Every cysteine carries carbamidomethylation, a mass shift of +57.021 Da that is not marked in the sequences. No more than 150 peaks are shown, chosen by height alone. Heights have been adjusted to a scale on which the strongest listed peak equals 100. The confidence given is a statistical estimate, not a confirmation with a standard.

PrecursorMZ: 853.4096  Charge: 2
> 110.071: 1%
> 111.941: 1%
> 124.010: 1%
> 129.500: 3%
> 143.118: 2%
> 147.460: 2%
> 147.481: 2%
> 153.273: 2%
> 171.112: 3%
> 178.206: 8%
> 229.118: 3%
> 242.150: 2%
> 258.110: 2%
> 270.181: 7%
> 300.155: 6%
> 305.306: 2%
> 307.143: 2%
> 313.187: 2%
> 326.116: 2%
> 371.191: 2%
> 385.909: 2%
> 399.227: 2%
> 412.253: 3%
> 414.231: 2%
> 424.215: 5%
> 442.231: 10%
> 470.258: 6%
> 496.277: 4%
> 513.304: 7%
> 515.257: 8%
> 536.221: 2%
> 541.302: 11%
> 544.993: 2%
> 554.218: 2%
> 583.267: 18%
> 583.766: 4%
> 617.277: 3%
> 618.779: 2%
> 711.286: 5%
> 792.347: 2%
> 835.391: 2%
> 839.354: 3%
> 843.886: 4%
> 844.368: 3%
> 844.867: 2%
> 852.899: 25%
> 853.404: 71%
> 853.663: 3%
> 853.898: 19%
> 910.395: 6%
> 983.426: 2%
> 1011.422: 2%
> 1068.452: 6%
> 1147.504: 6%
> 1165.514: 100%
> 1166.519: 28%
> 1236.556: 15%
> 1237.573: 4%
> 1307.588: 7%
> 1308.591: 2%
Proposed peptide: GLVEAAPGTAQSDTTCK
How sure: high
Calculated monoisotopic mass: 1704.7989 Da
Explained intensity: 75%
Backbone bonds with an ion: 11 of 16
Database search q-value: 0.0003
Neutral mass: 1704.805 Da
Peptide ends: one end was not made by the enzyme
Order not shown by the fragments: G1-L2, S12-T15, C16-K17
Fragment matches: y2 at 307.143, y6 at 711.286, y7 at 839.354, y8 at 910.395, y9 at 1011.422, y10 at 1068.452, y11 at 1165.514, y11++ at 583.267, y12 at 1236.556, y12++ at 618.779, y13 at 1307.588, b2 at 171.112, b3 at 270.181, b4 at 399.227, b5 at 470.258, b6 at 541.302, y11-H2O at 1147.504, a2 at 143.118, a6 at 513.304, prec++ at 853.404, int VE at 229.118, int VEA at 300.155, int VEAA at 371.191, y11++ isotope at 583.766, prec++ isotope at 853.898, y11 isotope at 1166.519, y12 isotope at 1237.573, y13 isotope at 1308.591

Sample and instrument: Synthetic tryptic peptides representing human proteins were made in pools of about 1,000 peptides and measured by LC-MS/MS. Runs differ by peptide pool and by fragmentation method (HCD, CID, ETD, EThCD), to build a spectral library for deep-learning spectrum prediction. Conditions of this sample: run type: standard; material: synthetic tryptic peptide pool. Data were collected with HCD fragmentation on Orbitrap Fusion ETD. The peptides are synthetic standards.